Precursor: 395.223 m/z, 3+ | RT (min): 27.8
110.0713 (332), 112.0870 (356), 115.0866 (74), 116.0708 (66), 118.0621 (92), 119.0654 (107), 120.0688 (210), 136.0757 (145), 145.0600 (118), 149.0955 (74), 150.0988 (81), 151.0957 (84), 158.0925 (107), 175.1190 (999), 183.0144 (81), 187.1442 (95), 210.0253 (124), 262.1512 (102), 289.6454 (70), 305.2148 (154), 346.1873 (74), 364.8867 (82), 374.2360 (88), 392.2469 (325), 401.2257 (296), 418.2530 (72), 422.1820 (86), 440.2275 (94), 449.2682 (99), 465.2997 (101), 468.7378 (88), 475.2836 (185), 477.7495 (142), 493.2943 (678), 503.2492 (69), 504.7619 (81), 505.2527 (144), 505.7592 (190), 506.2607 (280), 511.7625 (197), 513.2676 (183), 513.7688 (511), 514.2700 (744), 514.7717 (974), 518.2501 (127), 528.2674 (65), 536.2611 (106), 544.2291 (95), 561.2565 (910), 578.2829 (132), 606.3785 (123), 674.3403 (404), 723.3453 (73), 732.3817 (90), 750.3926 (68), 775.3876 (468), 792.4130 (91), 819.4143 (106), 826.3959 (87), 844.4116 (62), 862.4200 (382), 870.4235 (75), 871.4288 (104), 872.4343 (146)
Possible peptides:
  [TMTpro]-STLC[Carbamidomethyl]SRR (almost certain)
Modifications: a TMTpro tag on the N-terminus and carbamidomethylation on C4
Calculated monoisotopic mass: 1182.6464 Da
Protein's organism: Mus musculus
Precursor neutral mass: 1182.647 Da
Ions assigned: {"175.12": "y1", "418.25": "y3", "578.28": "y4", "289.65": "y4^2", "346.19": "y5^2", "792.41": "y6", "392.25": "b1", "493.29": "b2", "606.38": "b3", "158.09": "y1-NH3", "401.23": "y3-NH3", "561.26": "y4-NH3", "674.34": "y5-NH3", "775.39": "y6-NH3", "475.28": "b2-H2O", "465.30": "a2", "112.09": "imm(R-NH3)", "305.21": "whole tag"}

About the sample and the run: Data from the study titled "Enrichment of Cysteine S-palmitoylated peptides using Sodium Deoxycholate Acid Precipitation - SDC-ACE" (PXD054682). Species listed for the study: Acyrthosiphon pisum and Mus musculus. Experimental condition: material: tissue membrane protein fraction (pooled TMT mix of six tissues); tmt channels: kidney, heart, brain, liver, brown adipose tissue, white adipose tissue (2 replicates each), tissue mixture; extract: SDC-ACE enriched de-palmitoylated peptides; method: TMTpro labelling, high pH RP fractionation, Orbitrap Exploris 480, HCD; fraction: high pH fraction 05. Proteolysis: trypsin. The spectra were recorded with HCD fragmentation.